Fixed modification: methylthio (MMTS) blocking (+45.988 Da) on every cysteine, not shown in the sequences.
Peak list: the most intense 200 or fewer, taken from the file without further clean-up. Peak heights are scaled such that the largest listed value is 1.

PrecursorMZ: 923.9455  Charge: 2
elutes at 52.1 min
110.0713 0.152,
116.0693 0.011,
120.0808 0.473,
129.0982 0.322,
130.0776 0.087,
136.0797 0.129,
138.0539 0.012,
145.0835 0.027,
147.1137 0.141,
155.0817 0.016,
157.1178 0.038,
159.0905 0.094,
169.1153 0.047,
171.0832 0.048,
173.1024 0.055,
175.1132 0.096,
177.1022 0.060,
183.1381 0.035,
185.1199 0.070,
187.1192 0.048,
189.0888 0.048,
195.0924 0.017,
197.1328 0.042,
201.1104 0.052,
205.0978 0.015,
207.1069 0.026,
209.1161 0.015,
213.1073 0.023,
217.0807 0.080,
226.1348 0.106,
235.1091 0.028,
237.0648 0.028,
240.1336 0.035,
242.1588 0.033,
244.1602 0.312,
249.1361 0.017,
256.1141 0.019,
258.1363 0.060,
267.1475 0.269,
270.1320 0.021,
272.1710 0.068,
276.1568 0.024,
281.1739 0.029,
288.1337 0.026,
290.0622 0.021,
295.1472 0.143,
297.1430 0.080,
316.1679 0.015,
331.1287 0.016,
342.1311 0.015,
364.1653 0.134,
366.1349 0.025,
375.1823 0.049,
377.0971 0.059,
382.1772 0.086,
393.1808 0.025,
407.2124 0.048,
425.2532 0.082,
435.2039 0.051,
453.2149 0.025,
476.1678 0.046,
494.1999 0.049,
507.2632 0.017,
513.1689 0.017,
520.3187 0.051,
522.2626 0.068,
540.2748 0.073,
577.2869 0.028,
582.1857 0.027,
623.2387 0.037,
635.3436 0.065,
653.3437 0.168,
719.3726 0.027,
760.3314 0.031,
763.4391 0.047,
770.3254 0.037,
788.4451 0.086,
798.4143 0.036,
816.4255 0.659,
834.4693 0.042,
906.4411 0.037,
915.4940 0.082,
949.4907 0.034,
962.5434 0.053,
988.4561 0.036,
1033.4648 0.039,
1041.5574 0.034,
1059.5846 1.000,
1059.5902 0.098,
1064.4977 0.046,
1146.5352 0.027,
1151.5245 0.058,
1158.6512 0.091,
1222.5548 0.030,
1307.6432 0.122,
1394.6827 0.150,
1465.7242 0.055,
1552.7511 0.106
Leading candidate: FFSASCVPGAAKDLYPK
Match probability: 0.99
Mods: only the fixed ones
Molecular formula: C85H127N19O23S2
Calculated mass: 1845.8794 Da
Error: -1.6 ppm
Bond coverage: 12 of 16
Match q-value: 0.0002
Precursor neutral mass: 1845.876 Da
Marked peaks:
| m/z | ion |
|---|---|
| 120.0808 | immonium F |
| 147.1137 | y1 |
| 267.1475 | a2 |
| 295.1472 | b2 |
| 364.1653 | b3-H2O |
| 382.1772 | b3 |
| 393.1808 | internal FSAS |
| 425.2532 | internal PGAAK |
| 435.2039 | b4-H2O |
| 453.2149 | b4 |
| 520.3187 | y4 |
| 635.3436 | y5 |
| 763.4391 | y6 |
| 834.4693 | y7 |
| 962.5434 | y9 |
| 1059.5846 | y10 |
| 1158.6512 | y11 |
| 1307.6432 | y12 |
| 1394.6827 | y13 |
| 1465.7242 | y14 |
| 1552.7511 | y15 |

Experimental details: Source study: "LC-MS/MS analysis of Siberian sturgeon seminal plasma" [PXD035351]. Taxon: Acipenser baerii. Seminal plasma by double centrifugation, 3 kDa concentration; TCEP reduction, MMTS alkylation, trypsin digestion, HLB desalting; Evosep One with C18 column, Orbitrap Exploris 480 DDA HCD, four MS1 ranges (350-600, 600-800, 800-1400, 350-1400 m/z). Sample conditions: material: seminal plasma; treatment: LH-RH injection. Digestion enzyme: trypsin. Acquisition was done on Orbitrap Exploris 480.